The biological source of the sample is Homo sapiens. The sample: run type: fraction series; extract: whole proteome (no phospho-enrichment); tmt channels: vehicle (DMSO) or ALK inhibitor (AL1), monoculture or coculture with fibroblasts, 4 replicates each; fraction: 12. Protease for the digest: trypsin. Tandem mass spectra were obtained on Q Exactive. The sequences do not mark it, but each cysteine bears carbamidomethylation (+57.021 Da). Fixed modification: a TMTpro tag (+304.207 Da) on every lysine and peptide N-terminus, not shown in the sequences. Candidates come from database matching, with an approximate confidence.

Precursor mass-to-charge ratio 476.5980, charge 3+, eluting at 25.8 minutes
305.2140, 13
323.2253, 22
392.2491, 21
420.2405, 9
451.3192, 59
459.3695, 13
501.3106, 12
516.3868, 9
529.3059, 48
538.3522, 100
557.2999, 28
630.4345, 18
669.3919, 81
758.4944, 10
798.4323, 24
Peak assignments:
451.32: y1
538.35: y2
669.39: y3
798.43: y4
392.25: b1
529.31: b2
501.31: a2
305.21: whole tag
Potential peptides:
  SHTEMSK [0.99]
Modifications: only the fixed ones
Molecular formula: C48[13C]14H104N12[15N]4O19S
Mass error: -1.0 ppm
Matched intensity: 77%
From protein: Rho-associated protein kinase 1 (ROCK1, Q13464)
Residues: 567-573
Species: Homo sapiens
Measured neutral mass: 1426.772 Da
Order not fixed by the main ion series: none